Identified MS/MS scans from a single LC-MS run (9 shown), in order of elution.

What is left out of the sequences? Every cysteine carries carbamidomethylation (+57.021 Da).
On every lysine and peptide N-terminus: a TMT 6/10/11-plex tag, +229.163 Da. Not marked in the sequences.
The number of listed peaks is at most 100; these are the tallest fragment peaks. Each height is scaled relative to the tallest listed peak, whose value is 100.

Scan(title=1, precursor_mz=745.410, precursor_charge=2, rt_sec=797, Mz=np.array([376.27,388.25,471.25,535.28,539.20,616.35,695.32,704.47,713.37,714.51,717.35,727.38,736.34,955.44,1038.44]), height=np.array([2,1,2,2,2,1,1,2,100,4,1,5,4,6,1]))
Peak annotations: {"376.27": "y1 +K", "539.20": "y2 +Y", "955.44": "y6", "535.28": "b3 +SAM(ox)", "736.34": "precursor-H2O^2"}
Proposed peptide: SAM(ox)PYGVYK (fairly confident, 90%)

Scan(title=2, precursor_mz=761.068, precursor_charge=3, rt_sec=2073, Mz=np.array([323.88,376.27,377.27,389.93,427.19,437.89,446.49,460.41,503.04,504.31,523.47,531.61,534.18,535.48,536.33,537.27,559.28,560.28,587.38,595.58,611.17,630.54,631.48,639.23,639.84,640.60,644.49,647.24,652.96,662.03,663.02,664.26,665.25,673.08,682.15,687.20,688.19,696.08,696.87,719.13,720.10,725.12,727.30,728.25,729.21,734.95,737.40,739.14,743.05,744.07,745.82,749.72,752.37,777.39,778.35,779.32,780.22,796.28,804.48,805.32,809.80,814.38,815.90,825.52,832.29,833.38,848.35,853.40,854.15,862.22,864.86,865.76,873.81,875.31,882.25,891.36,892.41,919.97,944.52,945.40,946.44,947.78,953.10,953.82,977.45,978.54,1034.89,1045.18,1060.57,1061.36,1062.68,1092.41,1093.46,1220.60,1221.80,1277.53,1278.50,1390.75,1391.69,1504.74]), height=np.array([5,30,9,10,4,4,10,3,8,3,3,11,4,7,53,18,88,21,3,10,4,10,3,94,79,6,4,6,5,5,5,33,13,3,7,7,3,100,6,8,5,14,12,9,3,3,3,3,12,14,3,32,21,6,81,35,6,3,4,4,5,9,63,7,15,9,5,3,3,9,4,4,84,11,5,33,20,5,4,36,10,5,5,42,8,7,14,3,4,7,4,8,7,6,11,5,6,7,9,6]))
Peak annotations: {"376.27": "y1 +K", "536.33": "y2 +C", "664.26": "y3 +Q", "778.35": "y4 +N", "389.93": "y4^2", "891.36": "y5 +L", "446.49": "y5^2", "503.04": "y6^2 +L", "595.58": "y8^2 +QG", "652.96": "y9^2 +D", "862.22": "y13^2", "559.28": "b3 +ETV", "727.30": "b5 +PA", "814.38": "b6 +S", "977.45": "b7 +Y", "1092.41": "b8 +D", "1220.60": "b9 +Q", "1277.53": "b10 +G", "639.23": "b10^2", "1390.75": "b11 +L", "696.08": "b11^2", "752.37": "b12^2 +L", "873.81": "b14^2 +NQ", "953.82": "b15^2 +C", "647.24": "y3-NH3", "630.54": "b10-H2O^2", "377.27": "y1 iso1", "537.27": "y2 iso1", "560.28": "b3 iso1", "665.25": "y3 iso1", "779.32": "y4 iso1", "892.41": "y5 iso1"}
Proposed peptide: ETVPASYDQGLLNQCK (confident, 99%)

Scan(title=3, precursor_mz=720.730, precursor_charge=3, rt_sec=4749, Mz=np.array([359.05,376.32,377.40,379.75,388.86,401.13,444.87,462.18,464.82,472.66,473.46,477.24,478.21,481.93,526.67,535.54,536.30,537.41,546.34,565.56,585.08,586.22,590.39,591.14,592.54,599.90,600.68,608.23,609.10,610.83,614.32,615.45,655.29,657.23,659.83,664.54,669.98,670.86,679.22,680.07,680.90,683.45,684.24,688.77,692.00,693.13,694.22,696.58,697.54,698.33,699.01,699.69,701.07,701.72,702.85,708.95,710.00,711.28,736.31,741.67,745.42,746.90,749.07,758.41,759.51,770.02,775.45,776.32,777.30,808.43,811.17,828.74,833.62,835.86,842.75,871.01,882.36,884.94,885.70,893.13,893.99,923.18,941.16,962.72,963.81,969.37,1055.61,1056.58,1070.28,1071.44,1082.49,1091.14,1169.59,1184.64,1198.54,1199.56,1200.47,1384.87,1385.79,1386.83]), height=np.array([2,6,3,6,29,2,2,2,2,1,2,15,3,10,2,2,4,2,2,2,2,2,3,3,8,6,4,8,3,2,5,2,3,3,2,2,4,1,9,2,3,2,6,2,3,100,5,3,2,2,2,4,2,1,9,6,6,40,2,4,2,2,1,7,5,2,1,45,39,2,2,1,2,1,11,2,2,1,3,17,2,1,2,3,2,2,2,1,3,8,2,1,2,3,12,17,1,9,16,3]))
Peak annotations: {"376.32": "y1 +K", "477.24": "y2 +T", "608.23": "y3 +M", "679.22": "y4 +A", "776.32": "y5 +P", "388.86": "y5^2", "481.93": "y6^2 +W", "614.32": "b4", "711.28": "b5 +P", "1198.54": "b9", "599.90": "b9^2", "693.13": "b10^2 +W", "842.75": "b13^2 +PAM", "893.13": "b14^2 +T", "758.41": "y5-H2O", "478.21": "y2 iso1", "609.10": "y3 iso1", "615.45": "b4 iso1", "680.07": "y4 iso1"}
Proposed peptide: LLGTPTEEQWPAMTK (confident, 99%)

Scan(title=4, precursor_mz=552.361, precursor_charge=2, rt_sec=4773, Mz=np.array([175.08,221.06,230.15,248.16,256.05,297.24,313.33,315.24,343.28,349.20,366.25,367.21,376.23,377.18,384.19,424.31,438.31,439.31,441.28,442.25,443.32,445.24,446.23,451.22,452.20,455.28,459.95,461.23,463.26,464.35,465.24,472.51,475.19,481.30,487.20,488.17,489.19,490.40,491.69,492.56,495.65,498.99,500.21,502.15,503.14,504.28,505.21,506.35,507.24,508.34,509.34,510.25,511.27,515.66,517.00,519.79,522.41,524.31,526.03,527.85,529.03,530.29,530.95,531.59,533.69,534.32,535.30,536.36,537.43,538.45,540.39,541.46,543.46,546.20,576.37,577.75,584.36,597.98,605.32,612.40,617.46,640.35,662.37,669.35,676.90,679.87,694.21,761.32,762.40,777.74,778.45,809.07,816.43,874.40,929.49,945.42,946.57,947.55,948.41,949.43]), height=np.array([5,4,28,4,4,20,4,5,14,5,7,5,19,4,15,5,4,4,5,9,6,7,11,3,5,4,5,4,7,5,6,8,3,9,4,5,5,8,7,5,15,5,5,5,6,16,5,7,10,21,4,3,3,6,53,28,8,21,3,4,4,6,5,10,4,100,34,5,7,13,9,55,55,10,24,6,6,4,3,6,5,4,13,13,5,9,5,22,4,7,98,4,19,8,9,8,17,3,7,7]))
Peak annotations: {"175.08": "y1 +R", "605.32": "y5", "662.37": "y6 +G", "761.32": "y7 +V", "343.28": "b1 +I", "442.25": "b2 +V", "612.40": "b4 +GL", "669.35": "b5 +G", "816.43": "b6 +F", "929.49": "b7 +L", "475.19": "y4-NH3", "424.31": "b2-H2O", "481.30": "b3-H2O", "315.24": "a1", "543.46": "precursor-H2O^2", "762.40": "y7 iso1"}
Proposed peptide: IVGLGFLR (fairly confident, 90%)

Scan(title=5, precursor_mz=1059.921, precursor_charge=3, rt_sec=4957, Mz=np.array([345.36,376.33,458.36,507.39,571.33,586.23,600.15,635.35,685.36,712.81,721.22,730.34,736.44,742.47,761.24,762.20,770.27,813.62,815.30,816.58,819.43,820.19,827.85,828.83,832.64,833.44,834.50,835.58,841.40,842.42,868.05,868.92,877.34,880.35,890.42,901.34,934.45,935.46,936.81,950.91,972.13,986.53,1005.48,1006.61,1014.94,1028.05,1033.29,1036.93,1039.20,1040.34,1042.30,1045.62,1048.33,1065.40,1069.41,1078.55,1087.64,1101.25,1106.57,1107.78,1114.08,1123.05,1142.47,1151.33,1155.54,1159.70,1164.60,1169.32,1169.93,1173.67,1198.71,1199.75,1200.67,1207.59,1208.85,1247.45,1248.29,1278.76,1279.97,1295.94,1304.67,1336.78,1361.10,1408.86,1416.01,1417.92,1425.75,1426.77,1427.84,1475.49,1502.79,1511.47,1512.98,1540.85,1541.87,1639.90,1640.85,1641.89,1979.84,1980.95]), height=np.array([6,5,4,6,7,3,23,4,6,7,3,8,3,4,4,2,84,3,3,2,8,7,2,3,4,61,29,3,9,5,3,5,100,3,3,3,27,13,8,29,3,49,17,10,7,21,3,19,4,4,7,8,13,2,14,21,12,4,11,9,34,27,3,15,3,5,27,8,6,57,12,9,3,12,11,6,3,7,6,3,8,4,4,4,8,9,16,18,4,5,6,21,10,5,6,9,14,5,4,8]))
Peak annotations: {"376.33": "y1 +K", "507.39": "y2 +M", "635.35": "y3 +Q", "736.44": "y4 +T", "833.44": "y5 +P", "934.45": "y6 +T", "1005.48": "y7 +A", "1106.57": "y8 +T", "1207.59": "y9 +T", "1425.75": "y11 +FA", "1540.85": "y12 +D", "1639.90": "y13 +V", "1979.84": "y16 +PQD", "1169.32": "y17^2 +K", "1304.67": "y20^2 +NGV", "458.36": "b2 +DL", "571.33": "b3 +L", "685.36": "b4 +N", "742.47": "b5 +G", "841.40": "b6 +V", "1198.71": "b7 +K", "600.15": "b7^2", "819.43": "b11^2", "877.34": "b12^2 +D", "950.91": "b13^2 +F", "986.53": "b14^2 +A", "1036.93": "b15^2 +T", "1123.05": "b17^2 +TA", "1028.05": "b15-NH3^2 or b15-H2O^2", "1078.55": "b16-NH3^2 or b16-H2O^2", "1114.08": "b17-H2O^2 or b17-NH3^2", "1164.60": "b18-NH3^2 or b18-H2O^2", "834.50": "y5 iso1", "842.42": "b6 iso1", "935.46": "y6 iso1", "1006.61": "y7 iso1", "1199.75": "b7 iso1", "1541.87": "y12 iso1"}
Proposed peptide: DLLNGVKPQDVDFATTATPTQMK (confident, 99%)

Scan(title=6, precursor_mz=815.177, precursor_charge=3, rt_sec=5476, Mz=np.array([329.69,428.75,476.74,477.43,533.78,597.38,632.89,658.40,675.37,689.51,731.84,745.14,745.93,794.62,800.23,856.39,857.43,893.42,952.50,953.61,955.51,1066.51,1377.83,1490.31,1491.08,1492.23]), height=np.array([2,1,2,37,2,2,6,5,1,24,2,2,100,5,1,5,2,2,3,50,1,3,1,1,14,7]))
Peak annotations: {"658.40": "y4", "856.39": "y6 +PT", "953.61": "y7 +P", "477.43": "y7^2", "1066.51": "y8 +L", "632.89": "b10^2", "1377.83": "b11 +L", "689.51": "b11^2", "1491.08": "b12 +L", "745.93": "b12^2", "794.62": "b13^2 +P", "893.42": "b15^2 +PT", "857.43": "y6 iso1", "1492.23": "b12 iso1"}
Proposed peptide: RPLLVLGSQALLPPTPANK (fairly confident, 90%)

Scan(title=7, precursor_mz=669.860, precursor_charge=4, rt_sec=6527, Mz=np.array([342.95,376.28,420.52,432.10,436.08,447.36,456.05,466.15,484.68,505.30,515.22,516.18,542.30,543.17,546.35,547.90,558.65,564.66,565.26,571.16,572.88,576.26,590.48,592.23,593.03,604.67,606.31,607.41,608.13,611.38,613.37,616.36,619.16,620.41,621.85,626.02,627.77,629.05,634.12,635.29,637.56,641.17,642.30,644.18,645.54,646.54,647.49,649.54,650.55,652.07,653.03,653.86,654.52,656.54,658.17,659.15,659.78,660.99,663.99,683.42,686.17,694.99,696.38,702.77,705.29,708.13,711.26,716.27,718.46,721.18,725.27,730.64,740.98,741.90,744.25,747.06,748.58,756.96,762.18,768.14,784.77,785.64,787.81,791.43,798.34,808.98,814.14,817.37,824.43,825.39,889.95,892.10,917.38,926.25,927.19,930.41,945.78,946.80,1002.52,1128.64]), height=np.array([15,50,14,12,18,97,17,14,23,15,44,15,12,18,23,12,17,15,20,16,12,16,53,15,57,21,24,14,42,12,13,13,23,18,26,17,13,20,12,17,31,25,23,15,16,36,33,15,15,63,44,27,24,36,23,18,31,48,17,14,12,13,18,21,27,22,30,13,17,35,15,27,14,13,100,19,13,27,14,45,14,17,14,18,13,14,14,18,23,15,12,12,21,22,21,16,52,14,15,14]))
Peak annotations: {"376.28": "y1 +K", "447.36": "y2 +A", "546.35": "y3 +V", "824.43": "y13^2", "930.41": "b7", "1128.64": "b9 +VV", "945.78": "b16^2"}
Proposed peptide: NEGATVEVVGEM(ox)LDEAIQVAK (fairly confident, 90%)

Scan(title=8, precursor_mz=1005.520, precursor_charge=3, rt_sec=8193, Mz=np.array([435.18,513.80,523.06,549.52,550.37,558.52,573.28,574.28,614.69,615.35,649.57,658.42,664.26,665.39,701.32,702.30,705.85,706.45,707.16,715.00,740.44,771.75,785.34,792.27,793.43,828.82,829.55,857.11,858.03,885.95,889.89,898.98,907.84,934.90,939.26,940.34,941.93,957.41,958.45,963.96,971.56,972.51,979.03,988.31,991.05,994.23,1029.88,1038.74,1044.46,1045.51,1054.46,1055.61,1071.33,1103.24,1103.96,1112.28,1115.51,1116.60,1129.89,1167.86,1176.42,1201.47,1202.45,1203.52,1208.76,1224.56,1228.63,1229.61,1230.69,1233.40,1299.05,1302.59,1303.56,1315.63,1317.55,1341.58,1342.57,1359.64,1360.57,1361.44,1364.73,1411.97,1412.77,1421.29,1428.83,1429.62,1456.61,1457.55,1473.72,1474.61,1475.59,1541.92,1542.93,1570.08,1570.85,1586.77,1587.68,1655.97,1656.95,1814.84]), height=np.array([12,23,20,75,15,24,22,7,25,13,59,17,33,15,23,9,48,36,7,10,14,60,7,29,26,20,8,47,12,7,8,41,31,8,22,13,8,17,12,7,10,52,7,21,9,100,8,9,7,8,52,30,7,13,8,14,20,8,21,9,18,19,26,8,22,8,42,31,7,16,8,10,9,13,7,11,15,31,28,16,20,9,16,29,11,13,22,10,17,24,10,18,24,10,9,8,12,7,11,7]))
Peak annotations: {"435.18": "y3 +FLR", "664.26": "y5 +ND", "792.27": "y6 +Q", "1054.46": "y8 +DF", "1201.47": "y9 +F", "1302.59": "y10 +T", "1359.64": "y11 +G", "1473.72": "y12 +N", "1586.77": "y13 +L", "573.28": "b3 +TEI", "701.32": "b4 +Q", "829.55": "b5 +Q", "957.41": "b6 +Q", "1044.46": "b7 +S", "1115.51": "b8 +A", "1228.63": "b9 +L", "1315.63": "b10 +S", "1428.83": "b11 +L", "1541.92": "b12 +L", "771.75": "b12^2", "1655.97": "b13 +N", "857.11": "b14^2 +G", "907.84": "b15^2 +T", "1038.74": "b17^2 +FD", "1112.28": "b18^2 +F", "1176.42": "b19^2 +Q", "1233.40": "b20^2 +N", "1341.58": "y11-H2O", "1456.61": "y12-NH3", "1103.24": "b18-H2O^2", "1342.57": "y11-NH3 or y23^2", "574.28": "b3 iso1", "665.39": "y5 iso1", "702.30": "b4 iso1", "958.45": "b6 iso1", "1055.61": "y8 iso1", "1116.60": "b8 iso1", "1229.61": "b9 iso1", "1303.56": "y10 iso1", "1360.57": "y11 iso1", "1457.55": "y12-NH3 iso1"}
Proposed peptide: TEIQQQSALSLLNGTFDFQNDFLR (confident, 99%)

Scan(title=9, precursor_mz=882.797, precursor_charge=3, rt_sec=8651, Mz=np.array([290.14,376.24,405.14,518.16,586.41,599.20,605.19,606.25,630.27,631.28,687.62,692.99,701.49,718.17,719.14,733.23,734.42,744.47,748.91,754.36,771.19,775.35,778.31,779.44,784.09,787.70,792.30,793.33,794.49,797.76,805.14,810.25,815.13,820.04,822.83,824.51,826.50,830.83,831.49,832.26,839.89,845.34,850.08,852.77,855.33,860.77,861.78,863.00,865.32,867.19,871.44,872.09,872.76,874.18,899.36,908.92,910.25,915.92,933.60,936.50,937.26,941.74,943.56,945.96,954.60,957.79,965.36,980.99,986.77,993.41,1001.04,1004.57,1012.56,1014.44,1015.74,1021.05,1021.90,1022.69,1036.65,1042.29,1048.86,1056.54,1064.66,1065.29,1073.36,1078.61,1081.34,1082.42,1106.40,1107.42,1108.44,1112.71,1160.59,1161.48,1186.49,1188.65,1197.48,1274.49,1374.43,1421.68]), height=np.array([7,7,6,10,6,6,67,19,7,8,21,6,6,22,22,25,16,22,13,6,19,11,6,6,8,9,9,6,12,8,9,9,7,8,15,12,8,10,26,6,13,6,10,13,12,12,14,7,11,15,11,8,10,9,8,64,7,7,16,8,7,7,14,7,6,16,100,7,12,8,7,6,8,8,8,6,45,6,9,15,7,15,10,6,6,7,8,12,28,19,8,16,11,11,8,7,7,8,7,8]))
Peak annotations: {"290.14": "y2 +DR", "405.14": "y3 +D", "518.16": "y4 +L", "605.19": "y5 +S", "718.17": "y6 +L", "831.49": "y7 +L", "1160.59": "y10 +TDI", "771.19": "y14^2", "957.79": "y17^2 +PEM(ox)", "733.23": "b4", "1106.40": "b7 +PEM(ox)", "687.62": "b10^2 +PGL", "794.49": "b12^2 +IT", "965.36": "b15^2 +DIL", "1021.90": "b16^2 +L", "1112.71": "b18-H2O^2", "908.92": "y16^2 or b14^2", "606.25": "y5 iso1", "1107.42": "b7 iso1"}
Proposed peptide: GWM(ox)LPEM(ox)PGLITDILLSLDDR (confident, 99%)

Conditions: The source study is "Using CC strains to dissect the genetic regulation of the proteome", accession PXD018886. Sample source (organism): Mus musculus. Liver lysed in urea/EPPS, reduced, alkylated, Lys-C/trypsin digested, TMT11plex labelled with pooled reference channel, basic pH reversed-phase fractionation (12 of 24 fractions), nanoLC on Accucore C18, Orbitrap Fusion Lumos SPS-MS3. Recorded for this sample: material: liver; strain: Collaborative Cross inbred strains (mixed); mixed: 10 Collaborative Cross mice of both sexes plus pooled reference channel. Protein cleavage by trypsin. Spectra from Orbitrap Fusion Lumos, fragmentation method CID. Fragment masses are of low resolution, good to about 0.5 m/z.